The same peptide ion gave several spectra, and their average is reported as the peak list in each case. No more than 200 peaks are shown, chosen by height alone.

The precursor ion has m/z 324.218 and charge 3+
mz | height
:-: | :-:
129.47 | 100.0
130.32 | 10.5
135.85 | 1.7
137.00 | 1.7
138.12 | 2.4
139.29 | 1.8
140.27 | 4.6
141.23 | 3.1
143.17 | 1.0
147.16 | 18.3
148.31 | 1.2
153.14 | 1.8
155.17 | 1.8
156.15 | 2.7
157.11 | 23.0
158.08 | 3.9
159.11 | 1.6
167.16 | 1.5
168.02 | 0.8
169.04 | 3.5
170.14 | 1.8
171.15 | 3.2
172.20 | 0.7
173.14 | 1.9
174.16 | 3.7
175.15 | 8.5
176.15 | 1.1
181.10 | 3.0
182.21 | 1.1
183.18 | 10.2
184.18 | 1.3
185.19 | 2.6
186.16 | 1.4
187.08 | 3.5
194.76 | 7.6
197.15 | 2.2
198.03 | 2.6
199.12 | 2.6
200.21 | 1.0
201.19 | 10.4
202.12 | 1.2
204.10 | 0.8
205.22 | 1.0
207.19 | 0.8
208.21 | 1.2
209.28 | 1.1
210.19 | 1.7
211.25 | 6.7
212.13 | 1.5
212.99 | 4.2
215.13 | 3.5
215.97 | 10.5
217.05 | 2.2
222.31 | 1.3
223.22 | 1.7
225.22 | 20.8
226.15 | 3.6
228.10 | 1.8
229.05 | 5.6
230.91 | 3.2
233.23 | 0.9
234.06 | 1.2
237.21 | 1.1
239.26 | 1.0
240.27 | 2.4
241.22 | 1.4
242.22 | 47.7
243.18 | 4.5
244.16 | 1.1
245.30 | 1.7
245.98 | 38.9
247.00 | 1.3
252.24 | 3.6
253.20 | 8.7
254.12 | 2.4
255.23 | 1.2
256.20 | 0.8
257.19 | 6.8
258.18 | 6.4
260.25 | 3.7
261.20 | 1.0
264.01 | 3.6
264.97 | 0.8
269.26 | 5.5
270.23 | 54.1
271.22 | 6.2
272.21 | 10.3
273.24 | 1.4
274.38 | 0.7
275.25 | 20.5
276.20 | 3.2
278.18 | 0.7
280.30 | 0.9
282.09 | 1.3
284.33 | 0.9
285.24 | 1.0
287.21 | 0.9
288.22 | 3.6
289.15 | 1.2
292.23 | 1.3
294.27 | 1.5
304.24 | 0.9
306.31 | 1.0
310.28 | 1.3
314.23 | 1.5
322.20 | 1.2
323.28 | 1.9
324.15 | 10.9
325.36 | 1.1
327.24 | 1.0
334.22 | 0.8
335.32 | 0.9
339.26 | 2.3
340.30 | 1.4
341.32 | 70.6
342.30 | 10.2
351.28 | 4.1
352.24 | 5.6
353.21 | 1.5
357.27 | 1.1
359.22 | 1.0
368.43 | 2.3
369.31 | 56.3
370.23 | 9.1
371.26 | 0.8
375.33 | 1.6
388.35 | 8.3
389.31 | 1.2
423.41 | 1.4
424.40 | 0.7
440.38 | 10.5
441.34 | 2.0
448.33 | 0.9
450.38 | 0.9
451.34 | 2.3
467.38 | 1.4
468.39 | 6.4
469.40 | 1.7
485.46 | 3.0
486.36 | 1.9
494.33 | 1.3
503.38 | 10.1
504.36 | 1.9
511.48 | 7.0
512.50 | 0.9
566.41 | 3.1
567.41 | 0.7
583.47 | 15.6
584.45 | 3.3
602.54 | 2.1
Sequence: RLVVDLKK [almost certain, 99%]
Modifications: none
Molecular formula: C44H83N13O11
Calculated mass: 969.6335 Da
Matched intensity: 38%
Bond coverage: 6 of 7
Organism: Zea mays
Peak assignments:
- y1, 147.16
- a2, 242.22
- b2-NH3, 253.20
- b2, 270.23
- y2, 275.25
- a3, 341.32
- b3, 369.31
- b3 13C, 370.23
- y3, 388.35
- y3 13C, 389.31
- b4, 468.39
- b4 13C, 469.40
- y4, 503.38
- y4 13C, 504.36
- b5, 583.47

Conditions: Source species: Zea mays. Fragmentation technique: HCD. The fragment scans are low resolution (about ±0.5 m/z).